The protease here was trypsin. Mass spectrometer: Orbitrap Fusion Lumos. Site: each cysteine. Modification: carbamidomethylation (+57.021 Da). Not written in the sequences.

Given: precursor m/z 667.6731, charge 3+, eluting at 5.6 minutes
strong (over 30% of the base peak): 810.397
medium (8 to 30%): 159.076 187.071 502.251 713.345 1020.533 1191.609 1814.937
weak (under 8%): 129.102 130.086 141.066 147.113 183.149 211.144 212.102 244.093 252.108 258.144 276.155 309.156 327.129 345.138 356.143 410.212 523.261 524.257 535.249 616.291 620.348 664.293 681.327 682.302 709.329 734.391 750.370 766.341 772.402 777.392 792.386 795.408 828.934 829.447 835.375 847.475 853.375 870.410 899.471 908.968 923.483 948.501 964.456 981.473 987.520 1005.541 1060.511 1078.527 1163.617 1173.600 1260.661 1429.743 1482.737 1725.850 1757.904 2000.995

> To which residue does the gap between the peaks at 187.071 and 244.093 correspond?
A difference of 57.022 is observed; it matches glycine (G), residue mass 57.021.

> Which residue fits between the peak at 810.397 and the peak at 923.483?
The gap comes to 113.086. The residue that fits is leucine or isoleucine (L/I), residue mass 113.084.

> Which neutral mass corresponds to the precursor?
The value is 1999.997 Da, the product of (m/z − 1.00728) and 3.

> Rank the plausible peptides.
1. DAGTLNHGSKPLPPNPEEK	very strong, 99%

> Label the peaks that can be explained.
810.397 -> y7, 713.345 -> y6, 159.076 -> a2, 1814.937 -> y17, 502.251 -> y4, 1020.533 -> y9, 187.071 -> b2, 1191.609 -> b12, 981.473 -> b10, 183.149 -> internal PL-CO, 129.102 -> y1-H2O, 1429.743 -> y13, 276.155 -> y2, 535.249 -> internal PPNPE, 664.293 -> internal PPNPEE, 853.375 -> b9, 309.156 -> internal PPN, 792.386 -> y7-H2O, 258.144 -> y2-H2O, 616.291 -> y5, 147.113 -> y1, 1060.511 -> b11-H2O, 327.129 -> b4-H2O, 709.329 -> b7, 345.138 -> b4, 244.093 -> b3, 828.934 -> y15^2+, 211.144 -> internal PL, 2000.995 -> precursor, 1078.527 -> b11, 923.483 -> y8, 1173.600 -> b12-H2O, 1163.617 -> a12, 1757.904 -> y16, 356.143 -> internal PEE, 772.402 -> y14^2+, 766.341 -> b8, 410.212 -> internal HGSK, 212.102 -> internal PN, 130.086 -> y1-NH3, 252.108 -> internal NH, 1725.850 -> b17, 1482.737 -> b15-NH3, 681.327 -> a7, 964.456 -> b10-NH3, 835.375 -> b9-H2O

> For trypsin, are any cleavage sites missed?
It has none.

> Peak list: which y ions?
y1, y2, y4, y5, y6, y7, y8, y9, y13, y14, y15, y16 and y17.

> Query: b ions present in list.
b2, b3, b4, b7, b8, b9, b10, b11, b12 and b17.

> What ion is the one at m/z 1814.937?
mz=1814.937; ion=y17; description=the last 17 residues (GTLNHGSKPLPPNPEEK), charge 1+